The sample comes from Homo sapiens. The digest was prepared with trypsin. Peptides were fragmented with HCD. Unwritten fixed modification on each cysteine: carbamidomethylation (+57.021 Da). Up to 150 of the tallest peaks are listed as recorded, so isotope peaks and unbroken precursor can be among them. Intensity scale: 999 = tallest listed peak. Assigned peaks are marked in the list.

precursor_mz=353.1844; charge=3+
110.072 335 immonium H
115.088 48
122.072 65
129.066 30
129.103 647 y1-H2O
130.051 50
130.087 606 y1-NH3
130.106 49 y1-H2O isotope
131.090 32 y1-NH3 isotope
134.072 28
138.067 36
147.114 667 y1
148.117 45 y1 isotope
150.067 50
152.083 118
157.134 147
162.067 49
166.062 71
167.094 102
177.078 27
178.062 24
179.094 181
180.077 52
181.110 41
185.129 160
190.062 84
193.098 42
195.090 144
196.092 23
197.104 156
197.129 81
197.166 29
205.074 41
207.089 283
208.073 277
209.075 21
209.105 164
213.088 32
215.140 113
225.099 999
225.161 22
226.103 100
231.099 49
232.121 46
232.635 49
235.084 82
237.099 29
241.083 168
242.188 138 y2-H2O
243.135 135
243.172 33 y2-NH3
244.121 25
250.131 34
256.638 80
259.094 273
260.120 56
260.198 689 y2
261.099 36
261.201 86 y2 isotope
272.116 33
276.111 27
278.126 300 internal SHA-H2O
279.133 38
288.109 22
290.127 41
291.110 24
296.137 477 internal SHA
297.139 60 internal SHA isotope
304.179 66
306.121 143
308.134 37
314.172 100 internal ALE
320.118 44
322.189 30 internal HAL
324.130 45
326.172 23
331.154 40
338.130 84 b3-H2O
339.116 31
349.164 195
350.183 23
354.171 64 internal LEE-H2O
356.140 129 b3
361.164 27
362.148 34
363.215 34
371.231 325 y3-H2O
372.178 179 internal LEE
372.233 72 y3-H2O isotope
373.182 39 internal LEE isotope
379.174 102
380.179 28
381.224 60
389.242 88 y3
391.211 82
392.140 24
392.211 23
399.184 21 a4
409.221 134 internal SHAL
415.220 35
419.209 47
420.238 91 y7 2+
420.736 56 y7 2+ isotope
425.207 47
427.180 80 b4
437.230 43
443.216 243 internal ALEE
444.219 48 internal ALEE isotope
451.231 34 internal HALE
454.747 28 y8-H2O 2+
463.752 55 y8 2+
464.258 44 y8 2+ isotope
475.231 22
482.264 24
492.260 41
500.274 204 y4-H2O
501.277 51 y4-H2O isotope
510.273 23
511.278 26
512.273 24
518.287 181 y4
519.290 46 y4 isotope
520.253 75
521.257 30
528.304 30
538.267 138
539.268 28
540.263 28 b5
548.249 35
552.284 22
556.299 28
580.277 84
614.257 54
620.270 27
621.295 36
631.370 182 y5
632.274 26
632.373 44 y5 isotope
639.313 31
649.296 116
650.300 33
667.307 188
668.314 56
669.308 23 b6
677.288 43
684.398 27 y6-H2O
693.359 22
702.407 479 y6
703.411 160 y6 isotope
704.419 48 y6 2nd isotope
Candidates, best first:
#1 MSHALEEIK - confident, 99%
Modifications: none
Elemental formula: C45H76N12O15S
Calculated mass: 1056.5274 Da
Share of listed intensity explained: 50%
Bonds covered: 8 of 8
Protein match: KH domain-containing, RNA-binding, signal transduction-associated protein 2 (KHDRBS2, Q5VWX1)